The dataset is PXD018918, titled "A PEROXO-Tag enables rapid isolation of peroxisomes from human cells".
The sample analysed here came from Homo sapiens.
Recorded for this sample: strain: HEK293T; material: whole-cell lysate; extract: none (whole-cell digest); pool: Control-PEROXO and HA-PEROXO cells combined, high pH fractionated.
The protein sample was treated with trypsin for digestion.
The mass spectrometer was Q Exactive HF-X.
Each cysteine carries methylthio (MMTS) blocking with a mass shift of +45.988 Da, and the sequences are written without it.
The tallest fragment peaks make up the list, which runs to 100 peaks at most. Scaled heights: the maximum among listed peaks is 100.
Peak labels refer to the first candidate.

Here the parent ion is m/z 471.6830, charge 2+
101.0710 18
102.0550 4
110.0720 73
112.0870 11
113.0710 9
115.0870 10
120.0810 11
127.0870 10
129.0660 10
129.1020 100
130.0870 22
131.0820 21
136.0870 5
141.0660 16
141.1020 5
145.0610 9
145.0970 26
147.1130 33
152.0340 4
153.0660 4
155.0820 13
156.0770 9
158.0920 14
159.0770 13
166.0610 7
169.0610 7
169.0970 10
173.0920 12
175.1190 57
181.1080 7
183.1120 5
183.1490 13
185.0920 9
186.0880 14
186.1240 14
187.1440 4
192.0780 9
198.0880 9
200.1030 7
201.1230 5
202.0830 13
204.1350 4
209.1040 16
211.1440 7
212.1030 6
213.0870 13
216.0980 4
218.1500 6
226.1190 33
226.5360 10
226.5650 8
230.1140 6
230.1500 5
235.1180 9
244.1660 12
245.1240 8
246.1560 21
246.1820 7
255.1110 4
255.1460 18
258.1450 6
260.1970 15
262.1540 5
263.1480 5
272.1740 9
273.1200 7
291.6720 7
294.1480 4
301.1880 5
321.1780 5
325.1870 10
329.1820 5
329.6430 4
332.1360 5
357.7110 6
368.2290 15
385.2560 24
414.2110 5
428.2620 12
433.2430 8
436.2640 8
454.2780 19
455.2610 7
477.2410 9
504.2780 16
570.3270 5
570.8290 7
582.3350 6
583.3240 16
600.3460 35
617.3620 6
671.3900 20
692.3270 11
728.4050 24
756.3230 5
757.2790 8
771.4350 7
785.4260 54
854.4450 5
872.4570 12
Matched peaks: 175.1190 (y1 +R) | 262.1540 (y2 +S) | 477.2410 (y5 +SGA) | 757.2790 (y7 +CM) | 186.0880 (b2 +GQ) | 245.1240 (y2-NH3) | 169.0610 (b2-NH3) | 158.0920 (a2) | 101.0710 (imm(Q)) | 112.0870 (imm(R-NH3))
Plausible peptides:
#1 GQCMSGASR	good
PTMs: only the fixed ones
Formula: C33H59N13O13S3
Monoisotopic mass: 941.3517 Da
Explained intensity: 12%
Bond coverage: 4 of 8
Protein match: A-kinase anchor protein 8-like (AKAP8L, Q9ULX6)
Protein positions: 209-217
Organism: Homo sapiens
Order not fixed by the main ion series: G1-Q2, C3-M4, S5-A7